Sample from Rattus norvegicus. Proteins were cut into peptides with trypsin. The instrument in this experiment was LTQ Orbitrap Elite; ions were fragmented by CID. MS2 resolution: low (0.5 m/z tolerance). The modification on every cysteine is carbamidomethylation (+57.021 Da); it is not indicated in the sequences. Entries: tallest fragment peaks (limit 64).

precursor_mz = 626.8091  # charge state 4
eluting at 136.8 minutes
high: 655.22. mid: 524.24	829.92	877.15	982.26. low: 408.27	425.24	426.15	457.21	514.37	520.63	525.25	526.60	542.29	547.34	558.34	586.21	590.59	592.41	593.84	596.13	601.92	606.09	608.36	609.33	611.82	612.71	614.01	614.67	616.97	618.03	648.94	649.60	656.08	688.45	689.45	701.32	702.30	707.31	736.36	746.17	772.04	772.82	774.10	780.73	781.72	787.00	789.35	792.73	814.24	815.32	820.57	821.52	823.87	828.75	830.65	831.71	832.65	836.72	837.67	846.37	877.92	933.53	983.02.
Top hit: QGLSGVPILSEEELSLLDEFYK with a calcium ion in place of two protons (+37.947 Da); the site is not settled
Est. probability: 40%
Runners-up: nothing close
Labelled peaks: 586.21 -> y4, 701.32 -> y5, 820.57 -> y13^2, 877.15 -> y14^2, 933.53 -> y15^2, 982.26 -> y16^2, 542.29 -> b6, 425.24 -> b5-H2O, 524.24 -> b6-H2O, 426.15 -> b5-H2O 13C, 702.30 -> y5 13C